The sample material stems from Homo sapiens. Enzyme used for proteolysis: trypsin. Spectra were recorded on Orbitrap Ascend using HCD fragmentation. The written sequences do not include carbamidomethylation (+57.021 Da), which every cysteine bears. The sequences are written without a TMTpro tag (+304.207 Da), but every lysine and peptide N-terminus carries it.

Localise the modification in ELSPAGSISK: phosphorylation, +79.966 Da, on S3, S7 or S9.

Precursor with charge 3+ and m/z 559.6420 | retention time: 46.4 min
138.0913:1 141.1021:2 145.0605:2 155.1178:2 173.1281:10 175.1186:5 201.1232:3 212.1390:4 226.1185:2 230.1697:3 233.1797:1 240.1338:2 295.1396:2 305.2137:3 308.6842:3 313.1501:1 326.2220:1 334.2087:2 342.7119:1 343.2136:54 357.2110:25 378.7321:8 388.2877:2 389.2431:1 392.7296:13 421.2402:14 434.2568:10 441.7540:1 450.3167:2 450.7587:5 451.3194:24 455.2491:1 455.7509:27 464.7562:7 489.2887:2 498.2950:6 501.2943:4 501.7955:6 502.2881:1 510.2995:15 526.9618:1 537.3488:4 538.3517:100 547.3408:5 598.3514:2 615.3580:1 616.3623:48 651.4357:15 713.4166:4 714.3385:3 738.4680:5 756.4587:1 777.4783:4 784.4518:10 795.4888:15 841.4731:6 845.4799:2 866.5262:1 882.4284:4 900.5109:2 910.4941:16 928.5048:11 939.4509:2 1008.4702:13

The peptide is ELS[Phospho]PAGSISK, with the modification on S3. The assignment to S3 agrees with y4 at 738.4680, y5 at 795.4888 and b5 at 882.4284, while the assignment to S7 does not. The signal assigned to y2 at 538.3517, y3 at 651.4357 and y5 at 795.4888 is compatible with S3 and not with S9.

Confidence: 99%
Fragment matches: 538.3517 is y2, 616.3623 is b3-H3PO4, 451.3194 is y1, 795.4888 is y5, 651.4357 is y3, 1008.4702 is b7-H2O, 928.5048 is b7-H3PO4, 434.2568 is b1, 784.4518 is b5-H3PO4, 173.1281 is int(SI-CO), 841.4731 is b6-H3PO4, 547.3408 is b2, 738.4680 is y4, 713.4166 is b4-H3PO4, 777.4783 is y5-H2O, 882.4284 is b5, 305.2137 is cleaved tag, 201.1232 is int(SI), 714.3385 is b3, 145.0605 is int(GS), 226.1185 is int(PAG), 939.4509 is b6, 866.5262 is y6, 389.2431 is y5-H2O 2+, 326.2220 is y3 2+, 313.1501 is int(PAGS)